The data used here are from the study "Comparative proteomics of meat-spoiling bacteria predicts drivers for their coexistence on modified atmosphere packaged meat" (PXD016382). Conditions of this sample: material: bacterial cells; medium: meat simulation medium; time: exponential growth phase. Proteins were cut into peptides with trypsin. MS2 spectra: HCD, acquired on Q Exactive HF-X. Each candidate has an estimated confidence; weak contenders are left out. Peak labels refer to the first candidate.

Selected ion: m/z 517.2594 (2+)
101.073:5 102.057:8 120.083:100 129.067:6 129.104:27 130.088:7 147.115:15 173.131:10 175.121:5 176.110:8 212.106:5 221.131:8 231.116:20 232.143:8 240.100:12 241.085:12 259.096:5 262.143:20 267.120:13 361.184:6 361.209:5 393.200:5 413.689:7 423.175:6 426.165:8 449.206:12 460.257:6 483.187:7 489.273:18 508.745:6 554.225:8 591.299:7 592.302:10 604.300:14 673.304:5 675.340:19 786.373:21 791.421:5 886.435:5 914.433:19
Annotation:
147.115,y1
262.143,y2
361.209,y3
489.273,y5
604.300,y6
675.340,y7
886.435,y9
231.116,b2
673.304,b7
129.104,y1-H2O
130.088,y1-NH3
786.373,y8-NH3
393.200,y8-H2O++
508.745,p-NH3++
129.067,int. GA
212.106,int. T[-18.0106]Q
101.073,Q immonium
120.083,F immonium
Call: FT[-18.0106]QADGAVDK
Confidence in the match: 0.90
PTMs: dehydration on T2
Monoisotopic mass: 1032.4876 Da
Error: +16.1 ppm
Share of listed intensity explained: 61%
Cleavages seen: 8 of 9
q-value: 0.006
Measured neutral mass: 1032.504 Da
Residues the ladder does not order: G6-A7